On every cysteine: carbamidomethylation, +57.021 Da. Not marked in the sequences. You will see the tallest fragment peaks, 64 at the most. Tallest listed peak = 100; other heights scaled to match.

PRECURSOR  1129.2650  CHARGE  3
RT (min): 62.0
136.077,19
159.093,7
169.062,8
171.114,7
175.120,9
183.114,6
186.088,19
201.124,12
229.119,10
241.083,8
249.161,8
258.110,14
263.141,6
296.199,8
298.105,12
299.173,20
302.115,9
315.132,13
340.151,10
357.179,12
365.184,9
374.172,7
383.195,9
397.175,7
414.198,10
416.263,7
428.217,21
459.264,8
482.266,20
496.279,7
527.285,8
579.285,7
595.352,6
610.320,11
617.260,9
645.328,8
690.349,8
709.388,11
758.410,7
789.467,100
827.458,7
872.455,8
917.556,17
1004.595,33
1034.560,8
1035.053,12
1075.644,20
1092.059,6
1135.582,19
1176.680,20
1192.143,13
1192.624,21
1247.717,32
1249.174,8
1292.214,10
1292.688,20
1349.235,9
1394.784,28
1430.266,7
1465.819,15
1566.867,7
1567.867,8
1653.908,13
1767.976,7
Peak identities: 175.120 (y1 +R) | 416.263 (y3 +QL) | 789.467 (y6 +PYL) | 917.556 (y7 +K) | 1004.595 (y8 +S) | 1075.644 (y9 +A) | 1176.680 (y10 +T) | 1247.717 (y11 +A) | 1394.784 (y12 +F) | 1465.819 (y13 +A) | 1566.867 (y14 +T) | 1653.908 (y15 +S) | 827.458 (y15²⁺) | 1034.560 (y18²⁺ +WDL) | 1092.059 (y19²⁺ +D) | 1135.582 (y20²⁺ +S) | 1430.266 (y25²⁺) | 171.114 (b2 +LG) | 299.173 (b3 +Q) | 428.217 (b4 +E) | 527.285 (b5 +V) | 690.349 (b6 +Y) | 872.455 (b8-H2O) | 183.114 (internal LS-H2O) | 186.088 (internal GQ) | 201.124 (internal LS) | 229.119 (internal EV) | 258.110 (internal QE) | 263.141 (internal VY) | 302.115 (internal DW) | 315.132 (internal GQE) | 357.179 (internal QEV) | 414.198 (internal GQEV) | 136.077 (Y immonium) | 159.093 (W immonium) | 1035.053 (y18²⁺ isotope) | 1567.867 (y14 isotope)
Candidate: LGQEVYLSLLSDWDLSTAFATASKPYLQLR
How sure: 0.99
Modifications: none; Chemical formula: C156H241N37O47; From protein: TBC1 domain family member 25 (TBC1D25, Q3MII6); Taxon: Homo sapiens; Observed mass: 3384.773 Da

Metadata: The sample was taken from Homo sapiens. Digestion of the proteins employed trypsin. Dissociation method: HCD.